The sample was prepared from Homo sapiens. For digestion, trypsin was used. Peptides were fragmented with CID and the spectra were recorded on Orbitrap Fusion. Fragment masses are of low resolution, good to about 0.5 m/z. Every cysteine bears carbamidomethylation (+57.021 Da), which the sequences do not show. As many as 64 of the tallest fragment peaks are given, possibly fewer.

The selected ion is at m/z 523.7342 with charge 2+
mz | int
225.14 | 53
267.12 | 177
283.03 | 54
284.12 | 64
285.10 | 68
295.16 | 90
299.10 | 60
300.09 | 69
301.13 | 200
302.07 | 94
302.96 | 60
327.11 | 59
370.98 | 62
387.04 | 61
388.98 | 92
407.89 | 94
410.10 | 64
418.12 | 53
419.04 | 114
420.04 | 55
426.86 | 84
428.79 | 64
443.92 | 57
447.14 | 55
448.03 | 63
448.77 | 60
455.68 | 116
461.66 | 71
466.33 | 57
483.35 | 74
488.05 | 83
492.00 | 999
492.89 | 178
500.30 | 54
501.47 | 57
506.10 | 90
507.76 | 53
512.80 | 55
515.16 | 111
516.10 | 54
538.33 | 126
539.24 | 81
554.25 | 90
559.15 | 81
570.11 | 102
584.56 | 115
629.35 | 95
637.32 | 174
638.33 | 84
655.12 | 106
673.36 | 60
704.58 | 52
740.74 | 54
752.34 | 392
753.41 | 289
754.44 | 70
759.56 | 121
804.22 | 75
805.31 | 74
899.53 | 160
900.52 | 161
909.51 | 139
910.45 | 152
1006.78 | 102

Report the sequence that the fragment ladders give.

The precursor m/z of 523.7342 at charge 2+ translates to a neutral mass of 1045.454 Da.

y ions, from the C-terminus, starting at water plus a proton (19.018):
y 538.33: +519.31 = a gap, not read here
y 637.32: +98.99 = V
y 752.34: +115.02 = D
y 899.53: +147.19 = F
Remaining mass between the last y ion and MH+: 146.93 = tentatively F, or M(+15.99)

b ladder, read from the N-terminal end, beginning with a proton (1.007):
b2 295.16: +294.15 = perhaps F + F, or F + M(+15.99), or M + Y, or M(+15.99) + M(+15.99) (order unknown)
b3 410.10: +114.94 = D
b 900.52: +490.42 = a gap, not read here
Subtract the last b ion from the whole peptide (MH+, less water): 127.93 = K/Q

b 900.52 plus y 538.33 differs from the neutral mass plus two protons by 391.38 = a gap, not read here

That gives {146.93}FDV{391.38}(K/Q); these steps do not settle the rest.

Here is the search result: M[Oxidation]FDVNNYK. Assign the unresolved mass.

M[Oxidation] weighs 147.035, for the gap of 146.93.
NNY weighs 391.149, for the gap of 391.38.
Peptide mass: 1045.454 Da (calculated).

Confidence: confident
Assigned peaks: a2 at 267.12, b2 at 295.16, b3 at 410.10, y4 at 538.33, y5 at 637.32, y5 13C at 638.33, y6 at 752.34, y7 at 899.53, b7 at 900.52